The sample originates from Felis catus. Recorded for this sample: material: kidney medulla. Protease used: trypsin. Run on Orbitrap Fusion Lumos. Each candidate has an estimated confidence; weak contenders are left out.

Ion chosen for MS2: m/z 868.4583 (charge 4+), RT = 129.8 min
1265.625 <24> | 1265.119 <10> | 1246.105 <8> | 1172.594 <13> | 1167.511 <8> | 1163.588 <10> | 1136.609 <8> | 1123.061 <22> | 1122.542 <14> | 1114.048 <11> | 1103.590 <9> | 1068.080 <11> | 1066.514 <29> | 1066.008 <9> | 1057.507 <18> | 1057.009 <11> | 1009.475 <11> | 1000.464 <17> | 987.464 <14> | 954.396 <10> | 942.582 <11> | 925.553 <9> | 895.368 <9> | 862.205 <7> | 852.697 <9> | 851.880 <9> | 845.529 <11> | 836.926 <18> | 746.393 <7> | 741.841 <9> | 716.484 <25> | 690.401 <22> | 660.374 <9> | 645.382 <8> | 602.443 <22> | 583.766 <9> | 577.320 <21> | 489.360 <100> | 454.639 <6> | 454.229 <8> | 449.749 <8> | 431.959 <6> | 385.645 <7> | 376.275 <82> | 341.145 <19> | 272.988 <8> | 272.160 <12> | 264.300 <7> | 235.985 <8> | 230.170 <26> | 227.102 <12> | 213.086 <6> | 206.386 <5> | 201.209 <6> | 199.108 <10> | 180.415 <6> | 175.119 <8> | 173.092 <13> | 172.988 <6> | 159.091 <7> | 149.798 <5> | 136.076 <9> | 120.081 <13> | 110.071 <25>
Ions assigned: 376.275 -> y1 +K(+229.16) | 489.360 -> y2 +L | 602.443 -> y3 +L | 716.484 -> y4 +N | 845.529 -> y5 +E | 942.582 -> y6 +P | 173.092 -> b2 +TA | 272.160 -> b3 +V | 583.766 -> b10++ | 1009.475 -> b18++ | 1066.008 -> b19++ +L | 1265.119 -> b23++ | 925.553 -> y6-NH3 | 1000.464 -> b18-H2O++ | 1057.009 -> b19-H2O++ | 1057.507 -> b19-NH3++ | 1114.048 -> b20-NH3++ | 199.108 -> int(PE-CO) | 213.086 -> int(DP) | 227.102 -> int(PE) | 341.145 -> int(PEN) | 454.229 -> int(PENL) | 110.071 -> immonium H | 136.076 -> immonium Y | 230.170 -> cleaved tag | 1265.625 -> b23++ 13C
Proposed peptide: TAVIDHHNYDISDLGQHTLIVADPENLLK(+229.16), very likely
Formula: C151[13C]4H245N40[15N]O49; Calculated mass: 3469.8044 Da; Bond coverage: 11 of 28; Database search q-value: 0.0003; Organism: Felis catus; Residues whose order the peaks leave open: T1-A2, I4-D10, I11-T18, I20-D23